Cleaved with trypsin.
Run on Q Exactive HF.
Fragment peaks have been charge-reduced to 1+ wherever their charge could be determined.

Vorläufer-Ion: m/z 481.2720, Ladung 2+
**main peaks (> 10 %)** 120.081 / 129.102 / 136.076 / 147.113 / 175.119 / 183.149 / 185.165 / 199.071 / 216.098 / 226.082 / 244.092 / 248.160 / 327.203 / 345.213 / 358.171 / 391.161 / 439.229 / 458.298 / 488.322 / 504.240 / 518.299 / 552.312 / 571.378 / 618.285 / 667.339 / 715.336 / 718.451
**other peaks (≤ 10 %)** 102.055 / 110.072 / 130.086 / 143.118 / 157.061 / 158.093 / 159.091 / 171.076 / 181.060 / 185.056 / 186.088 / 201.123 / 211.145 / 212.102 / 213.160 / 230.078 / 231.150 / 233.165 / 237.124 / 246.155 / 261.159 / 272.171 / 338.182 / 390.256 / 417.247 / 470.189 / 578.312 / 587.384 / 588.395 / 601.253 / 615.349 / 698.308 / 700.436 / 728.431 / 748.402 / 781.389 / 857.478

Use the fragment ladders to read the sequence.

The precursor sits at m/z 481.2720 with charge 2+, so the neutral mass is 960.529 Da.

y ions, from the C-terminus, starting at water plus a proton (19.018):
y1 147.113: +128.095 = K
y2 248.160: +101.047 = T
y3 345.213: +97.053 = P
y4 458.298: +113.085 = L/I
y5 571.378: +113.080 = L/I
y6 718.451: +147.073 = F
Last y -> MH+ (whole peptide): 243.09 = tentatively D + Q, or E + N, or G + W, order unknown

The b series is read from the N-terminus and starts from a proton (1.007):
b2 244.092: +243.085 = tentatively D + Q, or E + N, or G + W, order unknown
b3 391.161: +147.069 = F
b4 504.240: +113.079 = L/I

Putting the steps together: [gap 243.085]FLLPTK. This is not a full sequence. L stands for leucine or isoleucine, which have the same mass.

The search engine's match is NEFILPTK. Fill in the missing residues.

243.085 Da is NE, whose residues add up to 243.086.
Whole peptide: calculated 960.528 Da, measured 960.529.

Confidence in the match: firm
Peak labels: 102.06 imm(E), 120.08 imm(F), 129.10 y1-H2O+, 130.09 y1-NH3+, 147.11 y1+, 183.15 internal LP-CO, 211.15 internal LP, 216.10 a2+, 226.08 b2-H2O+, 233.17 internal FI-CO, 244.09 b2+, 248.16 y2+, 261.16 internal FI, 327.20 y3-H2O+, 345.21 y3+, 391.16 b3+, 458.30 y4+, 504.24 b4+, 571.38 y5+, 700.44 y6-H2O+, 718.45 y6+